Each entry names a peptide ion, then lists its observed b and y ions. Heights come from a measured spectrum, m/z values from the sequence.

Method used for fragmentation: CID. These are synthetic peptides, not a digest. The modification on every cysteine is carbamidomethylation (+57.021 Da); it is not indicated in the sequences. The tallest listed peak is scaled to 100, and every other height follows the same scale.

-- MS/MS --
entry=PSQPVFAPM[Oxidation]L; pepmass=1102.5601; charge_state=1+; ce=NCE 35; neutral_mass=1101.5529
(313.151 | 4) [b3]
(376.190 | 24) [y3]
(410.203 | 3) [b4]
(447.227 | 4) [y4]
(509.272 | 12) [b5]
(594.296 | 6) [y5]
(656.340 | 16) [b6]
(693.364 | 1) [y6]
(727.377 | 100) [b7]
(790.417 | 37) [y7]
(824.430 | 1) [b8]
(918.475 | 6) [y8]
(971.466 | 15) [b9]

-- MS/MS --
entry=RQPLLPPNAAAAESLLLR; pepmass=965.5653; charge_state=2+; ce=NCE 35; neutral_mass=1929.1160
(285.167 | 2) [b2]
(382.220 | 1) [b3]
(401.287 | 2) [y3]
(472.282 | 2) [y9 2+]
(494.290 | 6) [b9 2+]
(495.304 | 7) [b4]
(507.801 | 1) [y10 2+]
(514.371 | 3) [y4]
(529.809 | 4) [b10 2+]
(564.822 | 2) [y11 2+]
(565.327 | 7) [b11 2+]
(600.846 | 6) [b12 2+]
(601.403 | 35) [y5]
(608.388 | 44) [b5]
(613.349 | 3) [y12 2+]
(661.875 | 22) [y13 2+]
(665.367 | 7) [b13 2+]
(705.441 | 4) [b6]
(708.883 | 5) [b14 2+]
(718.417 | 2) [y14 2+]
(730.446 | 3) [y6]
(765.425 | 8) [b15 2+]
(774.959 | 3) [y15 2+]
(801.483 | 6) [y7]
(802.493 | 4) [b7]
(821.967 | 11) [b16 2+]
(823.485 | 4) [y16 2+]
(872.520 | 8) [y8]
(878.509 | 13) [b17 2+]
(887.515 | 7) [y17 2+]
(916.536 | 9) [b8]
(943.557 | 58) [y9]
(987.573 | 6) [b9]
(1014.594 | 7) [y10]
(1058.611 | 7) [b10]
(1128.637 | 6) [y11]
(1129.648 | 11) [b11]
(1200.685 | 8) [b12]
(1225.690 | 12) [y12]
(1322.743 | 100) [y13]
(1329.727 | 48) [b13]
(1416.759 | 5) [b14]
(1435.827 | 11) [y14]
(1529.844 | 7) [b15]
(1548.911 | 4) [y15]
(1642.927 | 9) [b16]
(1645.964 | 53) [y16]
(1756.012 | 32) [b17]
(1774.022 | 19) [y17]

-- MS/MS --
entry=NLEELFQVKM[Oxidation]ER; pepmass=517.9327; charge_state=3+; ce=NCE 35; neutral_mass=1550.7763
(228.134 | 9) [b2]
(339.684 | 1) [y5 2+]
(357.177 | 2) [b3]
(403.713 | 1) [y6 2+]
(477.247 | 6) [y7 2+]
(486.219 | 2) [b4]
(533.789 | 4) [y8 2+]
(598.311 | 20) [y9 2+]
(599.304 | 3) [b5]
(662.832 | 100) [y10 2+]
(719.374 | 2) [y11 2+]

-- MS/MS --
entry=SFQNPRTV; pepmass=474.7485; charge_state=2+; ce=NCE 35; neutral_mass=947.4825
(219.134 | 14) [y2]
(235.108 | 35) [b2]
(236.648 | 5) [y4 2+]
(357.698 | 100) [y6 2+]
(363.166 | 20) [b3]
(365.685 | 1) [b6 2+]
(375.235 | 7) [y3]
(416.209 | 18) [b7 2+]
(431.233 | 9) [y7 2+]
(574.262 | 2) [b5]
(586.331 | 95) [y5]
(714.389 | 81) [y6]
(730.363 | 12) [b6]
(831.411 | 4) [b7]

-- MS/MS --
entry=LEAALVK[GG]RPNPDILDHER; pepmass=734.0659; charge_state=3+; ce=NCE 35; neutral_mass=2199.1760
(243.134 | 13) [b2]
(304.162 | 2) [y2]
(314.171 | 11) [b3]
(385.208 | 12) [b4]
(391.711 | 2) [y6 2+]
(441.220 | 23) [y3]
(497.751 | 10) [y8 2+]
(498.292 | 23) [b5]
(554.773 | 3) [y9 2+]
(556.247 | 8) [y4]
(597.361 | 13) [b6]
(603.299 | 7) [y10 2+]
(603.851 | 12) [b10 2+]
(652.378 | 6) [b11 2+]
(669.331 | 11) [y5]
(681.350 | 29) [y11 2+]
(709.891 | 13) [b12 2+]
(766.433 | 2) [b13 2+]
(782.416 | 8) [y6]
(802.419 | 63) [y12 2+]
(822.975 | 7) [b14 2+]
(839.499 | 9) [b7]
(851.953 | 59) [y13 2+]
(880.489 | 9) [b15 2+]
(897.442 | 4) [y7]
(908.495 | 69) [y14 2+]
(944.013 | 24) [y15 2+]
(949.018 | 3) [b16 2+]
(979.532 | 100) [y16 2+]
(994.495 | 11) [y8]
(995.600 | 11) [b8]
(1013.539 | 5) [b17 2+]
(1044.053 | 8) [y17 2+]
(1205.591 | 6) [y10]
(1206.695 | 7) [b10]

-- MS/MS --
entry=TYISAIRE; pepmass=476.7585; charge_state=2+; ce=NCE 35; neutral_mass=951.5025
(148.060 | 3) [y1]
(244.645 | 3) [y4 2+]
(265.118 | 61) [b2]
(304.162 | 8) [y2]
(344.703 | 6) [y6 2+]
(378.202 | 25) [b3]
(403.232 | 18) [b7 2+]
(417.246 | 16) [y3]
(426.235 | 2) [y7 2+]
(465.234 | 9) [b4]
(488.283 | 11) [y4]
(536.271 | 6) [b5]
(575.315 | 60) [y5]
(649.356 | 5) [b6]
(688.399 | 100) [y6]
(805.457 | 9) [b7]

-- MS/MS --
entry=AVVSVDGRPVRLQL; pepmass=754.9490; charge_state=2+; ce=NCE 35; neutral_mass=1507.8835
(357.213 | 1) [b4]
(469.798 | 100) [y8 2+]
(527.312 | 3) [y9 2+]
(529.346 | 3) [y4]
(568.830 | 10) [b11 2+]
(571.309 | 2) [b6]
(576.846 | 2) [y10 2+]
(620.362 | 2) [y11 2+]
(625.372 | 4) [b12 2+]
(628.414 | 1) [y5]
(669.896 | 4) [y12 2+]
(689.402 | 22) [b13 2+]
(719.430 | 3) [y13 2+]
(725.467 | 26) [y6]
(784.431 | 8) [b8]
(938.589 | 5) [y8]
(980.552 | 2) [b10]
(1136.653 | 1) [b11]

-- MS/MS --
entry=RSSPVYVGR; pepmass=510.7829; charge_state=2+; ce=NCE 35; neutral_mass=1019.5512
(175.119 | 38) [y1]
(232.140 | 10) [y2]
(244.140 | 8) [b2]
(247.640 | 2) [y4 2+]
(264.150 | 5) [b5 2+]
(297.174 | 2) [y5 2+]
(331.172 | 21) [b3]
(345.700 | 13) [y6 2+]
(389.216 | 6) [y7 2+]
(395.216 | 3) [b7 2+]
(423.727 | 8) [b8 2+]
(428.225 | 4) [b4]
(432.732 | 6) [y8 2+]
(494.272 | 33) [y4]
(527.294 | 35) [b5]
(593.341 | 7) [y5]
(690.393 | 100) [y6]
(777.425 | 36) [y7]
(789.425 | 46) [b7]
(846.447 | 56) [b8]
(864.457 | 68) [y8]

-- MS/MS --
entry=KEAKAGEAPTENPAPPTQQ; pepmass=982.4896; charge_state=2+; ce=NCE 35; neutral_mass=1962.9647
(441.738 | 2) [b9 2+]
(473.235 | 5) [y4]
(528.314 | 1) [b5]
(570.288 | 89) [y5]
(585.336 | 3) [b6]
(641.325 | 1) [y6]
(738.378 | 4) [y7]
(794.902 | 30) [b16 2+]
(845.426 | 3) [b17 2+]
(853.921 | 1) [y17 2+]
(909.455 | 47) [b18 2+]
(918.442 | 3) [y18 2+]
(1226.601 | 9) [b12]
(1323.654 | 2) [b13]
(1379.644 | 7) [y13]
(1394.691 | 100) [b14]
(1491.744 | 5) [b15]
(1689.844 | 2) [b17]